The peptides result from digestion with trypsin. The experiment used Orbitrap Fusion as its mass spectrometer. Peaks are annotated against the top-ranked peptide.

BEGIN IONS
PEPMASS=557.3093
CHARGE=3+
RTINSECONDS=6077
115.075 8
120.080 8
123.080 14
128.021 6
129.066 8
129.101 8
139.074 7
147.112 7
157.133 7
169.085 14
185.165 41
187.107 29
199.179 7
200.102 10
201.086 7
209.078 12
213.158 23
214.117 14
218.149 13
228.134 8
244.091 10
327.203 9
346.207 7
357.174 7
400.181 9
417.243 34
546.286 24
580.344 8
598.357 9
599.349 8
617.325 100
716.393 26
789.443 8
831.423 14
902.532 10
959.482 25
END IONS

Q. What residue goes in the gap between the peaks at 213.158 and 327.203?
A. A difference of 114.045 is observed; it matches asparagine (N), residue mass 114.043.

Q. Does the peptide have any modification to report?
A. No modification to report.

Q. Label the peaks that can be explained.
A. y1 (147.112), y2 (218.149), y3 (346.207), y4 (417.243), y5 (546.286), y6 (617.325), y7 (716.393), y8 (831.423), y10 (959.482), b2 (213.158), b3 (327.203), b6 (598.357), y1-H2O (129.101), b6-H2O (580.344), a2 (185.165), int GA (129.066), int AQ (200.102), int AE (201.086), int NV (214.117), int LN (228.134), int GAD (244.091), int LGAD (357.174), int AEAQ (400.181)

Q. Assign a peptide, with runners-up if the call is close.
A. VLNVTALGADVAEAQAK
Assignment confidence: very strong

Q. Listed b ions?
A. b2, b3 and b6.

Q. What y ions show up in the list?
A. y1, y2, y3, y4, y5, y6, y7, y8 and y10.

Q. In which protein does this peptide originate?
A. phosphoribosylamine--glycine ligase (CHLRE_18g749497v5, A0A2K3CNK2), residues 413 to 429 (not unique: other genes encoding it, 1).

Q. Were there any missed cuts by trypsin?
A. It has none.